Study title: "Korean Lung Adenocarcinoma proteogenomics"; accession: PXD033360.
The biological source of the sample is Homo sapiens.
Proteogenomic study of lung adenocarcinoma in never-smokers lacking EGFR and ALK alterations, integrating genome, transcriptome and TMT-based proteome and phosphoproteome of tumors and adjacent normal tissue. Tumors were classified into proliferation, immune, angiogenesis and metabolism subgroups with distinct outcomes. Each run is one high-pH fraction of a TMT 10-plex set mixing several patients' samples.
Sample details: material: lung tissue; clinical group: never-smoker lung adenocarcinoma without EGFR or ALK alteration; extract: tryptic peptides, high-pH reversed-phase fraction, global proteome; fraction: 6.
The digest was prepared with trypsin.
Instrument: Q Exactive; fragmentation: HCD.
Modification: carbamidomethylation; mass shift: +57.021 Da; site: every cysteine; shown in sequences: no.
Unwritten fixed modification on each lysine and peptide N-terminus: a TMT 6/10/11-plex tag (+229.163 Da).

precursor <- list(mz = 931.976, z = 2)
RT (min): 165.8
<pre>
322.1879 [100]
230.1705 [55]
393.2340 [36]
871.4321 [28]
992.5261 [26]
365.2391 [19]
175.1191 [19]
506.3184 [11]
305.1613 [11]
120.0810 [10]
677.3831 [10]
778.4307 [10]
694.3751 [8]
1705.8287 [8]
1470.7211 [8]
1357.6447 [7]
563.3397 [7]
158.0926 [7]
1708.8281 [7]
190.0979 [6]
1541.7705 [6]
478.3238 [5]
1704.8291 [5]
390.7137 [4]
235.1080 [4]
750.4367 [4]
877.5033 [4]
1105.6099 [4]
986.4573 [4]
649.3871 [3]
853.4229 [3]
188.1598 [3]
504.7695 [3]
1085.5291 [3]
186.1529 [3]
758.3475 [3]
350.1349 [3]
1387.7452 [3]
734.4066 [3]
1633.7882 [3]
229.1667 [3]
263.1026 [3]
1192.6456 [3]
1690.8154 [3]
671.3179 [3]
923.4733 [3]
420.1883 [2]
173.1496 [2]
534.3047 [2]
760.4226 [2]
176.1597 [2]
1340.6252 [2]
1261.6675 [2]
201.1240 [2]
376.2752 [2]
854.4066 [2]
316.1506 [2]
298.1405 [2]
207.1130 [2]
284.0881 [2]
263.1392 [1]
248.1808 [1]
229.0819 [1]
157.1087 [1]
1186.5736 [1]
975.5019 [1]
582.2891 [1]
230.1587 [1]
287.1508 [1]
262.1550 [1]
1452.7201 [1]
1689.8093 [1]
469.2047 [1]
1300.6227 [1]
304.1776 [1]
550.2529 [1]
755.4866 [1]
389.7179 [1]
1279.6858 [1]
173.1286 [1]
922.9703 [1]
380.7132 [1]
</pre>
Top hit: YLGNTVDLSSFDFR, confident
Modifications: only the fixed ones | Formula: C82[13C]4H128N19[15N]O26 | Calculated monoisotopic mass: 1861.9413 Da | Intensity explained: 84% | Protein match: Methyl-CpG-binding domain protein 2 (MBD2, Q9UBB5) | Protein positions: 196-209 | Neutral mass: 1861.937 Da | Residues the ladder does not order: F11-D12
Peak annotations: 120.0810: imm. F, 157.1087: y1-H2O, 158.0926: y1-NH3, 173.1286: internal TV-CO, 175.1191: y1, 201.1240: internal TV, 207.1130: internal SF-CO, 230.1705: cleaved tag, 235.1080: internal SF, 263.1026: internal FD, 298.1405: internal TVD-H2O, 304.1776: y2-H2O, 305.1613: y2-NH3, 316.1506: internal TVD, 322.1879: y2, 350.1349: internal SFD, 365.2391: a1, 393.2340: b1, 420.1883: y3-NH3, 478.3238: a2, 506.3184: b2, 563.3397: b3, 649.3871: a4, 671.3179: y5, 677.3831: b4, 750.4367: a5, 758.3475: y6, 760.4226: b5-H2O, 778.4307: b5, 853.4229: y7-H2O, 854.4066: y7-NH3, 871.4321: y7, 877.5033: b6, 922.9703: prec-H2O^2+, 923.4733: prec-NH3^2+, 975.5019: b7-NH3, 986.4573: y8, 992.5261: b7, 1085.5291: y9, 1105.6099: b8, 1186.5736: y10, 1192.6456: b9, 1261.6675: b10-H2O, 1279.6858: b10, 1300.6227: y11, 1340.6252: y12-NH3, 1357.6447: y12, 1452.7201: y13-H2O, 1470.7211: y13, 1541.7705: b12